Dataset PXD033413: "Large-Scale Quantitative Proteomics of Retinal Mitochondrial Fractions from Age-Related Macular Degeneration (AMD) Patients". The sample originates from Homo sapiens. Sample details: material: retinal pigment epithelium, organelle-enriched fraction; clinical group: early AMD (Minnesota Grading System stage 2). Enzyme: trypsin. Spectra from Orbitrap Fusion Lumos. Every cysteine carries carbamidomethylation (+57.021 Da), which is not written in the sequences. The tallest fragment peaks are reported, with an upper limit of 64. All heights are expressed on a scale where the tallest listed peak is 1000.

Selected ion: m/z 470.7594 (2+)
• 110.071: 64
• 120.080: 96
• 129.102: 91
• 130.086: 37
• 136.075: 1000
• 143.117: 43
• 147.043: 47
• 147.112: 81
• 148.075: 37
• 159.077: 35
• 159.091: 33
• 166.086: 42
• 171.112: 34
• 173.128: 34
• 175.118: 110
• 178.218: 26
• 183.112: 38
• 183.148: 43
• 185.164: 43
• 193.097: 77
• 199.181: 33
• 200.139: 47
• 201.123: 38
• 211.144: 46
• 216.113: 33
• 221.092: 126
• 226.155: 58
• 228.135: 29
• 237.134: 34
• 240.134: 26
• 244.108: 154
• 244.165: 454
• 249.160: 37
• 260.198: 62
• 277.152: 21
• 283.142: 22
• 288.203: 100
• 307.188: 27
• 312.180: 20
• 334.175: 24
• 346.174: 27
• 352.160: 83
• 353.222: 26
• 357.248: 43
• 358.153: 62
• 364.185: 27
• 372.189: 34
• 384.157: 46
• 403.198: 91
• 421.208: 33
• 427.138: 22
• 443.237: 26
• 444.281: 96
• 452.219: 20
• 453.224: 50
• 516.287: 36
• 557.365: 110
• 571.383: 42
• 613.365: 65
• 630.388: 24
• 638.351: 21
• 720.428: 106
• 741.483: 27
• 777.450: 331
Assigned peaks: 136.075 immonium Y | 244.165 y2 | 777.450 y7 | 221.092 b2 | 557.365 y5 | 720.428 y6 | 444.281 y4 | 129.102 y1-H2O | 147.112 y1 | 193.097 a2 | 226.155 y2-H2O | 211.144 LP internal | 384.157 b3 | 183.148 LP-CO internal | 357.248 y3 | 201.123 LS internal | 183.112 LS-H2O internal | 249.160 YL-CO internal | 130.086 y1-NH3 | 173.128 LS-CO internal | 421.208 GYLS internal | 364.185 YLS internal | 346.174 YLS-H2O internal | 334.175 GYL internal | 277.152 YL internal
Likeliest peptide: YGYLSLPK
Match probability: 99%
Other possibilities: none
Modified residues: none
Precursor mass error: -2.5 ppm
Share of listed intensity explained: 62%
Bonds covered: 7 of 7
From protein: Alpha-catulin (CTNNAL1, Q9UBT7)
Protein positions: 534-541
Order not shown by the fragments: none